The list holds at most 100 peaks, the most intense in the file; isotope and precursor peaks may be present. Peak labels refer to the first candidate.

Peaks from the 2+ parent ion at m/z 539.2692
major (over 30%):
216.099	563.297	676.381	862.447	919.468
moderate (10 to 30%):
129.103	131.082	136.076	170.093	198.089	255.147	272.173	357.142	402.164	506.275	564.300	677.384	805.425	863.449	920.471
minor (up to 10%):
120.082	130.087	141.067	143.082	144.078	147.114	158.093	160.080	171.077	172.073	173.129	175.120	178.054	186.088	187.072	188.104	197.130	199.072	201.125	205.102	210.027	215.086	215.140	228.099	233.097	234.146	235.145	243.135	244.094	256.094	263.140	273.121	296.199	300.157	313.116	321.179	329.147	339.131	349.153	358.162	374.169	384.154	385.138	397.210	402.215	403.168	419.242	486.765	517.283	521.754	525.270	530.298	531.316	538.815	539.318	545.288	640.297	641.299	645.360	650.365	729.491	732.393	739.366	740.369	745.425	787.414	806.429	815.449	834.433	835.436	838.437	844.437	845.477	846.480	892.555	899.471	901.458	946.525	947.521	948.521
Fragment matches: 175.120 -> y1; 272.173 -> y2; 419.242 -> y3; 506.275 -> y4; 563.297 -> y5; 676.381 -> y6; 805.425 -> y7; 862.447 -> y8; 919.468 -> y9; 216.099 -> b2; 273.121 -> b3; 402.164 -> b4; 158.093 -> y1-17; 255.147 -> y2-17; 402.215 -> y3-17; 545.288 -> y5-18; 787.414 -> y7-18; 844.437 -> y8-18; 901.458 -> y9-18; 198.089 -> b2-18; 384.154 -> b4-18; 131.082 -> a1; 188.104 -> a2; 374.169 -> a4; 187.072 -> int(GE); 215.140 -> int(EL-28); 243.135 -> int(EL); 244.094 -> int(GGE); 300.157 -> int(GEL); 120.082 -> imm. F; 403.168 -> b4+i; 564.300 -> y5+i; 677.384 -> y6+i; 806.429 -> y7+i; 863.449 -> y8+i; 920.471 -> y9+i
Putative peptide: (+57.02)-TGGELGSFPR, moderate

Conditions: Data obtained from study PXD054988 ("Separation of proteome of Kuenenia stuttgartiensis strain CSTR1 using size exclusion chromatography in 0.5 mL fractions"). The sample was taken from Candidatus Kuenenia stuttgartensis. Experimental condition: run type: fraction series; strain: CSTR1; material: cell extract; extract: size exclusion fraction F4 (0.5 mL); fraction: F4. Digested with trypsin. Fragmentation was carried out by HCD, with Orbitrap Fusion as the instrument.